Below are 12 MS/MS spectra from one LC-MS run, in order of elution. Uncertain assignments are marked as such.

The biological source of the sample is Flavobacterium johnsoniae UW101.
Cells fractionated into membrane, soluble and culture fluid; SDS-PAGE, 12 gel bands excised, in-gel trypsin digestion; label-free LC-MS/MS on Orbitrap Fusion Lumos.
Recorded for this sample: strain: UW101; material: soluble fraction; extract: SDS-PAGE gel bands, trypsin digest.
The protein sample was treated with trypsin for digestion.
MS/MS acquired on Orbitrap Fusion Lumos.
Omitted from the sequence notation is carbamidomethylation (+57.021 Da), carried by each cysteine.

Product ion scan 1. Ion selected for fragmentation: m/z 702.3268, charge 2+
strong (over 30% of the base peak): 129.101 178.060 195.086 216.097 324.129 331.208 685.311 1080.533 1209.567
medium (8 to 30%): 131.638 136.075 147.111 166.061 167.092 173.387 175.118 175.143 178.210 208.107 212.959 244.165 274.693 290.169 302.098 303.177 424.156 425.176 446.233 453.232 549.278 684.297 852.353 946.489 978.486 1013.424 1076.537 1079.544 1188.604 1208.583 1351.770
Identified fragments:
ion	m/z
Imm-Y	136.08
a2+	167.09
y1+	175.12
b2+	195.09
b3+	324.13
y3+	331.21
b4+	425.18
y4+	446.23
y9+	1080.53
y10+	1209.57
Possible identities: {"GHETYQEIN[+0.9840]GVR": "high, 99%"}
Neutral mass: 1402.639 Da

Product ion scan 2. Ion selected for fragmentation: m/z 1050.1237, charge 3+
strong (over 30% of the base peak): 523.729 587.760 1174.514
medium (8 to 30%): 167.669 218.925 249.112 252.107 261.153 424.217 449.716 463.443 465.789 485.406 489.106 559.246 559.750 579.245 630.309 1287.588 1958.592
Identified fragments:
ion	m/z
b2+	252.11
y2+	261.15
y3+	424.22
b9++	523.73
b10++	559.25
b10++ iso1	559.75
b11-NH3++	579.25
b11++	587.76
b5+	630.31
b11+	1174.51
b12+	1287.59
Possible identities: {"NHQLHCQAGAGIVASSDEESEM[+15.9949]QEVYNK picked at isotope +1": "fairly high, 90%"}
Neutral mass: 3147.349 Da (M+1 peak)

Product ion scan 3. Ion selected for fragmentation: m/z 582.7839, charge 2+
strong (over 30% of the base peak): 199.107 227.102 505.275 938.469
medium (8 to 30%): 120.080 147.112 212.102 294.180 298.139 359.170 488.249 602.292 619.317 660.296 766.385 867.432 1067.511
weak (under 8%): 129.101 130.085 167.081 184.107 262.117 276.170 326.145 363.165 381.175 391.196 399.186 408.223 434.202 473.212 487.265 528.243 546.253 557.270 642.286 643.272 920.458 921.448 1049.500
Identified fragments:
ion	m/z
Imm-F	120.08
y1-H2O+	129.10
y1-NH3+	130.09
y1+	147.11
int NP-CO	184.11
a2+	199.11
int NP	212.10
b2+	227.10
int FN	262.12
y2-H2O+	276.17
y2+	294.18
b3+	298.14
int NPN	326.15
int FNP	359.17
int TFN	363.17
b4-H2O+	381.18
y3-NH3+	391.20
b4+	399.19
y3+	408.22
int ATFN	434.20
int FNPN	473.21
y4-H2O+	487.27
y4-NH3+	488.25
y4+	505.28
b5-H2O+	528.24
b5+	546.25
y5-NH3+	602.29
y5+	619.32
b6-H2O+	642.29
b6-NH3+	643.27
b6+	660.30
y6+	766.39
y7+	867.43
y8-H2O+	920.46
y8-NH3+	921.45
y8+	938.47
y9-H2O+	1049.50
y9+	1067.51
Possible identities: {"PEATFNPNFK": "high, 99%"}
Neutral mass: 1163.553 Da
Specificity: one end was not made by the enzyme

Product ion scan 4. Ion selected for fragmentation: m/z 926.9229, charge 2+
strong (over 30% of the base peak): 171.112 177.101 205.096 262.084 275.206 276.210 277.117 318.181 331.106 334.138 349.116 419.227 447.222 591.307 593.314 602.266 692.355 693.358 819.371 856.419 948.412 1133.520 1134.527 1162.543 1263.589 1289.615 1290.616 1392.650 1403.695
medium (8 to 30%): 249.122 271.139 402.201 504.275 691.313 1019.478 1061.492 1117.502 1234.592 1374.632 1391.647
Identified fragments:
ion	m/z
b2+	262.08
b3-H2O+	331.11
b3+	349.12
y4-H2O+	602.27
y6+	819.37
y7+	948.41
y8+	1061.49
b10+	1162.54
y10+	1263.59
y11-NH3+	1374.63
y11+	1391.65
y11+ iso1	1392.65
Possible identities: {"M[+15.9949]NSLQTTIEQAW[+15.9949]ENR": "medium, 70%"}
Neutral mass: 1851.831 Da

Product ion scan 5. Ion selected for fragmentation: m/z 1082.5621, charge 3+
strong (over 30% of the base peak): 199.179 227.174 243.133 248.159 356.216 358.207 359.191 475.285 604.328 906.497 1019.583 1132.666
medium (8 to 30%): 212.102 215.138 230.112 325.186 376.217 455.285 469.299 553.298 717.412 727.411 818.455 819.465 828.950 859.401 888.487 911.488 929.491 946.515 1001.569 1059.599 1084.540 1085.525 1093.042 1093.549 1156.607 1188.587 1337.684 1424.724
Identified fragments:
ion	m/z
a2+	199.18
int QT-H2O	212.10
int TI	215.14
b2+	227.17
int QT	230.11
int LE	243.13
y2+	248.16
b3+	356.22
y3-H2O+	358.21
y3-NH3+	359.19
y3+	376.22
int LEIV	455.29
b4+	469.30
y4+	475.29
y5+	604.33
y6+	717.41
b13-H2O++	727.41
y7+	818.46
b7+	819.47
b15++	828.95
b8-H2O+	888.49
b8+	906.50
y8-NH3+	929.49
y8+	946.52
b9-H2O+	1001.57
b9+	1019.58
y9+	1059.60
b19-NH3++	1084.54
b19++	1093.04
b19++ iso1	1093.55
b10+	1132.67
y10-H2O+	1156.61
y11+	1337.68
y12+	1424.72
Possible identities: {"ILEIVNHSILHTTANYSYDIQTIEVQTK picked at isotope +2": "high, 99%"}
Neutral mass: 3244.664 Da (M+2 peak)

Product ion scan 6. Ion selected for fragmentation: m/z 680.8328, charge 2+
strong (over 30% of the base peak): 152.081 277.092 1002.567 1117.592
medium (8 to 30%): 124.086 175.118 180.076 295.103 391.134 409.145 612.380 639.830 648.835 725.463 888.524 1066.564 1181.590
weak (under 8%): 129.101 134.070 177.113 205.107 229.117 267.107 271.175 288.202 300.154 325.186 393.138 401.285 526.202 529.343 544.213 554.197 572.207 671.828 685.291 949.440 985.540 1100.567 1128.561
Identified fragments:
ion	m/z
a1+	152.08
y1+	175.12
b1+	180.08
a2+	267.11
y2-NH3+	271.18
b2-H2O+	277.09
y2+	288.20
b2+	295.10
b3-H2O+	391.13
int DNY	393.14
y3+	401.29
b3+	409.15
y4+	529.34
a4+	544.21
b4-H2O+	554.20
b4+	572.21
y5-CH4SO+	612.38
prec-CH4SO++	648.84
prec-H2O++	671.83
b5+	685.29
y6-CH4SO+	725.46
y7-CH4SO+	888.52
y8-CH4SO+	1002.57
y8+	1066.56
y9-CH4SO+	1117.59
y9+	1181.59
Possible identities: {"[+42.0106]-HDNYLM[+15.9949]QLLR": "fairly high, 90%"}
Neutral mass: 1359.651 Da

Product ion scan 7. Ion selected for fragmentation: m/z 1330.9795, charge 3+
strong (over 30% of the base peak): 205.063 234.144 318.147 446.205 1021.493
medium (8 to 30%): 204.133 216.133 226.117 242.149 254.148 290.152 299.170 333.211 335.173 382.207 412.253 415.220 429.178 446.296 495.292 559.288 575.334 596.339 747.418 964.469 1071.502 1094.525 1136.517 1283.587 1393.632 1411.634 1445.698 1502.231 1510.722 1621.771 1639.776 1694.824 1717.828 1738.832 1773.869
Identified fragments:
ion	m/z
b2+	205.06
y2-H2O+	216.13
y2+	234.14
int LQ	242.15
b3-CH4SO+	254.15
a3+	290.15
int GLQ	299.17
b3+	318.15
y3+	333.21
b4-CH4SO+	382.21
int GLQL	412.25
b4-NH3+	429.18
b4+	446.21
y4+	446.30
b5-CH4SO+	495.29
b5+	559.29
y5+	575.33
b6-CH4SO+	596.34
y7+	747.42
y9+	964.47
y10+	1021.49
y11+	1136.52
y12+	1283.59
y13-H2O+	1393.63
y13+	1411.63
y14+	1510.72
y29-H2O++	1621.77
y16+	1694.82
Possible identities: {"M[+15.9949]GLQLTAEEIYSINHHSLKDAIVQFN[+0.9840]GGCTAEIVSK": "fairly high, 90%"}
Neutral mass: 3989.917 Da

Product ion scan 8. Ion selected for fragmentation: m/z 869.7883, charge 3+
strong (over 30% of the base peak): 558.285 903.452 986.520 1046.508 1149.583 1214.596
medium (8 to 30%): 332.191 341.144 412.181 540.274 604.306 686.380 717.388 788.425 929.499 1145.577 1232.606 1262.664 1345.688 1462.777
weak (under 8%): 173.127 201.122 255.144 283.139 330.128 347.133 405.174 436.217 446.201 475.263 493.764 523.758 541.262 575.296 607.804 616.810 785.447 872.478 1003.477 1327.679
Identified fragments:
ion	m/z
y2-NH3+	201.12
int ADE[+14.0157]	330.13
y3+	332.19
int PEN	341.14
int FGAE	405.17
int PENA	412.18
b5+	475.26
y10++	493.76
b10++	523.76
y5-H2O+	540.27
y5-NH3+	541.26
y5+	558.29
y11++	575.30
b6+	604.31
b12-H2O++	607.80
b12++	616.81
y6+	686.38
b7+	717.39
y7+	785.45
b8+	788.43
y8+	872.48
b9+	903.45
y9+	929.50
y10+	986.52
b10+	1046.51
b11+	1145.58
y11+	1149.58
b12-H2O+	1214.60
b12+	1232.61
y12+	1262.66
b13-H2O+	1327.68
b13+	1345.69
y14+	1462.78
Possible identities: {"KAFGAEIADE[+14.0157]VSILYGGSVKPENAK": "fairly high, 90%"}
Neutral mass: 2606.343 Da

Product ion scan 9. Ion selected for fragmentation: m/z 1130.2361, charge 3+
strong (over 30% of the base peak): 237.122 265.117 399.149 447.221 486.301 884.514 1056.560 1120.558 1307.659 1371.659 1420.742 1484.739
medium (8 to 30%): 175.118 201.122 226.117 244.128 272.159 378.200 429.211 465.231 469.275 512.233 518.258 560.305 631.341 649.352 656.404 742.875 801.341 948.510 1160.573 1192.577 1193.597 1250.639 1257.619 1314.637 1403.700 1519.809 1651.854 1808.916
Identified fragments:
ion	m/z
y1+	175.12
int LS	201.12
a2+	237.12
int DK	244.13
b2+	265.12
int SLA	272.16
b3+	378.20
int PAN[+0.9840]D	399.15
b4-H2O+	447.22
b4+	465.23
y4-NH3+	469.28
y4+	486.30
int PAN[+0.9840]DI	512.23
b5-H2O+	560.31
b6-H2O+	631.34
b6+	649.35
y14++	742.88
y8-CH4SO+	884.51
y8+	948.51
y10-CH4SO+	1056.56
y10+	1120.56
y23-CH4SO++	1160.57
y23++	1192.58
y12-CH4SO+	1250.64
y11+	1257.62
y13-CH4SO+	1307.66
y12+	1314.64
y13+	1371.66
b13+	1403.70
y14-CH4SO+	1420.74
y14+	1484.74
y15-CH4SO+	1519.81
y18-CH4SO+	1808.92
Possible identities: {"TYLSLALDKPAN[+0.9840]DISAMVIGGHGDTTM[+15.9949]IPLTR": "fairly high, 85%"}
Neutral mass: 3387.686 Da

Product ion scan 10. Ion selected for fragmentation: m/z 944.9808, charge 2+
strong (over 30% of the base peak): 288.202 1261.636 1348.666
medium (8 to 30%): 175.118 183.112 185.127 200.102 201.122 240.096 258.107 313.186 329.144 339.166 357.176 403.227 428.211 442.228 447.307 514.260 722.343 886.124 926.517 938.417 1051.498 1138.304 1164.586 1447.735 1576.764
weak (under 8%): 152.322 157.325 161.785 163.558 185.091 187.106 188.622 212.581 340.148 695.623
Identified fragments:
ion	m/z
y1+	175.12
int LS-H2O	183.11
int SP	185.09
b2+	185.13
int VS	187.11
int AQ	200.10
int LS	201.12
int QE-H2O	240.10
int QE	258.11
y2+	288.20
b3+	313.19
int AQE	329.14
int QEV-H2O	339.17
int QEV	357.18
y3+	403.23
int AQEV	428.21
b4+	442.23
y6+	722.34
y8+	938.42
y9+	1051.50
y10+	1164.59
y11+	1261.64
y12+	1348.67
y13+	1447.74
y14+	1576.76
Possible identities: {"IAQEVSPLLSEFGN[+0.9840]DIR": "high, 98%"}
Neutral mass: 1887.947 Da

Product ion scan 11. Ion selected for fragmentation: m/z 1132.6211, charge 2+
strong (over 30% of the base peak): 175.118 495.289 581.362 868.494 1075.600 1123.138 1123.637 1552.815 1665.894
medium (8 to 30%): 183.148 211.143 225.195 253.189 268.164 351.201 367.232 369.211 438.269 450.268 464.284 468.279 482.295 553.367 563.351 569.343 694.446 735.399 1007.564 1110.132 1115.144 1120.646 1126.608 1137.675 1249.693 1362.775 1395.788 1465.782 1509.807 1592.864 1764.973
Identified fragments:
ion	m/z
a2+	225.20
b2+	253.19
int GIP	268.16
b3+	367.23
int GLTP	369.21
b4+	438.27
b5+	495.29
y6+	735.40
y15-CH4SO+	1592.86
Possible identities: {"[+26.0157]-ILNAGIPVM[+15.9949]GHLGLTPQSIYK": "very low, 35%"}
Neutral mass: 2263.228 Da

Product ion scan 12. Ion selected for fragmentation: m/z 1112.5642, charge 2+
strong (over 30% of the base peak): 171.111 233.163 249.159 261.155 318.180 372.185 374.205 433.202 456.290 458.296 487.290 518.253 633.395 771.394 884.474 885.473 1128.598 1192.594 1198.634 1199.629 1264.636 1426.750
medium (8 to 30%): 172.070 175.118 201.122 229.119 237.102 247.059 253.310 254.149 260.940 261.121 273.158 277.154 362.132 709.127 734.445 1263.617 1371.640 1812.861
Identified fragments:
ion	m/z
b2+	171.11
y2+	261.16
b3+	318.18
y3-NH3+	372.19
y4+	518.25
y7-CH4SO+	771.39
y8-CH4SO+	884.47
y8-CH4SO+ iso1	885.47
y10-CH4SO+	1128.60
y10+	1192.59
y11-CH4SO+	1199.63
y11+	1263.62
Possible identities: {"VAFISN[+0.9840]GTGIAPFLGM[+15.9949]IEQNK": "medium, 75%"}
Neutral mass: 2223.114 Da